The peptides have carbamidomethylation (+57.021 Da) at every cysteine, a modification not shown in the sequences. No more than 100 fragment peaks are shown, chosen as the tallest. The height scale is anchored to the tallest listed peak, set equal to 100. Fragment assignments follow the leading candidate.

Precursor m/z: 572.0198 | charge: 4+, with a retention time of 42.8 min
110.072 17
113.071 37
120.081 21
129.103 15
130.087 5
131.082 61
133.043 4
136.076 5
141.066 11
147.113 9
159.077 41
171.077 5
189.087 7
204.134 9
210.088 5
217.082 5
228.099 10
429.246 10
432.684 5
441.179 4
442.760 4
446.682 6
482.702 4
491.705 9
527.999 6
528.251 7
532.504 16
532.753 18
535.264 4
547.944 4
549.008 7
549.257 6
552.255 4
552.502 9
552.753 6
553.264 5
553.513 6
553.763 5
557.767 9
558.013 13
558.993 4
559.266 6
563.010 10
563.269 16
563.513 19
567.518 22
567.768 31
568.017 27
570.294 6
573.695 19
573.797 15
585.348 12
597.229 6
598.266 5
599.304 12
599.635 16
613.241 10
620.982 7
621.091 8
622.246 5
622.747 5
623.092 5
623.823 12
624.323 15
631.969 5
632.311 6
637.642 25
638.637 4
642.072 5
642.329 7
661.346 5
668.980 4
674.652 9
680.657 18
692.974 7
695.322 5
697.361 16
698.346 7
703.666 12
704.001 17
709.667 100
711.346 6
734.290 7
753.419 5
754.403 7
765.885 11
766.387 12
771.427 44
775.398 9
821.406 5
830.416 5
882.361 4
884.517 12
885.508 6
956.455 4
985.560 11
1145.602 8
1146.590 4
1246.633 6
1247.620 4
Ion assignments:
ion	m/z
H immonium	110.072
F immonium	120.081
y1-18	129.103
y1-17	130.087
a2	131.082
C(cam) immonium	133.043
b2-18	141.066
y1	147.113
b2	159.077
internal TS-18	171.077
internal TS	189.087
y2	204.134
internal SE	217.082
b3-18	228.099
y4	429.246
y7^2+	442.760
b8^2+	446.682
y17^4+	532.504
y17^4+ isotope	532.753
y18^4+	557.767
y18^4+ isotope	558.013
p-18^4+	567.518
p-17^4+	567.768
p-17^4+ isotope	568.017
y5	585.348
y14^3+	599.304
y14^3+ isotope	599.635
y10^2+	623.823
y10^2+ isotope	624.323
y15^3+	637.642
y16^3+	680.657
y11^2+	697.361
y17^3+	709.667
y6-17	754.403
y12^2+	765.885
y12^2+ isotope	766.387
y6	771.427
y13-17^2+	821.406
y7	884.517
y8	985.560
y10	1246.633
Possible identities: {"GTSEDHQHFTCTIWRPQGK": 0.99}
Precursor error: +2.5 ppm
Explained intensity: 62%
Backbone bonds with an ion: 15 of 18
Protein: Myeloid-derived growth factor (MYDGF, Q969H8)
Position in protein: 82-100
Species: Homo sapiens
Stretches of unproven order: H6-Q7, T10-C11, P16-Q17

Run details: The material is from Homo sapiens. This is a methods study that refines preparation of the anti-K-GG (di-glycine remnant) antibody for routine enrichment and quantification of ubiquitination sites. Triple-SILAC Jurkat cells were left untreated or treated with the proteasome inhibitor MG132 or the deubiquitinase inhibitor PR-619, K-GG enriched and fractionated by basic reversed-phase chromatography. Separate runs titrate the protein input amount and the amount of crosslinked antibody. Sample conditions: extract: K-GG peptide immunoprecipitation. Precursors were fragmented using HCD.